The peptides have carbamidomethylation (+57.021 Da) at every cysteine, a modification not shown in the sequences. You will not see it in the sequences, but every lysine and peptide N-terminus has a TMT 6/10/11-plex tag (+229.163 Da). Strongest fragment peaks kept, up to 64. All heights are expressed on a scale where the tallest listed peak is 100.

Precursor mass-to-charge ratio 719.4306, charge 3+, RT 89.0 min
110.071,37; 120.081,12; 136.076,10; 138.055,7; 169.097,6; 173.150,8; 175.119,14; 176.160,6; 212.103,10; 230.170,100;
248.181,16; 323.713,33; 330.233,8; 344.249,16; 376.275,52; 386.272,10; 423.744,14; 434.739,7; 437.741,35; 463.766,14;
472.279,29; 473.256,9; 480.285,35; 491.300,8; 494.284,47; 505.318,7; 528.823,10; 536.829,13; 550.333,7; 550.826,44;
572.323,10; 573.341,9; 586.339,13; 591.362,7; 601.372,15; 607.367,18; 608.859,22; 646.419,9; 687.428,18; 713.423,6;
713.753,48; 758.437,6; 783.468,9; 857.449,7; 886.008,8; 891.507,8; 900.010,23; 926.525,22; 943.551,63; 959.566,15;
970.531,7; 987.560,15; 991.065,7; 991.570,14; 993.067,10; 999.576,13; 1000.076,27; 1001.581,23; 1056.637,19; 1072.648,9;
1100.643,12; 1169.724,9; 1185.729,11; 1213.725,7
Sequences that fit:
#1 RAGVTCIILPAENRK: 99%
Modifications: only the fixed ones
Molecular formula: C88[13C]8H168N26[15N]2O25S
Source protein: Lon protease homolog, mitochondrial (Lonp1, Q8CGK3)
Protein's organism: Mus musculus
Precursor neutral mass: 2155.270 Da
Fragment matches: 169.097 = int(PA), 230.170 = whole tag, 323.713 = y3²⁺, 376.275 = y1, 386.272 = b1, 437.741 = b6²⁺, 463.766 = y6-NH3²⁺, 472.279 = y6²⁺, 494.284 = b7²⁺, 528.823 = y7²⁺, 550.826 = b8²⁺, 607.367 = b9²⁺, 646.419 = y3, 713.423 = precursor-H2O³⁺, 713.753 = precursor-NH3³⁺, 758.437 = y4-NH3, 857.449 = b6-NH3, 886.008 = y14²⁺, 926.525 = y6-NH3, 943.551 = y6, 959.566 = a7, 970.531 = b7-NH3, 987.560 = b7, 1056.637 = y7, 1072.648 = a8, 1100.643 = b8, 1169.724 = y8, 1185.729 = a9, 1213.725 = b9

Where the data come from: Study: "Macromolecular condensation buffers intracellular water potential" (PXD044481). Organism of origin: Mus musculus. Sample details: material: primary lung fibroblasts; tmt channels: control, hypoosmotic, hyperosmotic, low temperature, high temperature (duplicates) mixed in one run. The sample was digested using trypsin. Instrument and fragmentation method: Q Exactive, HCD.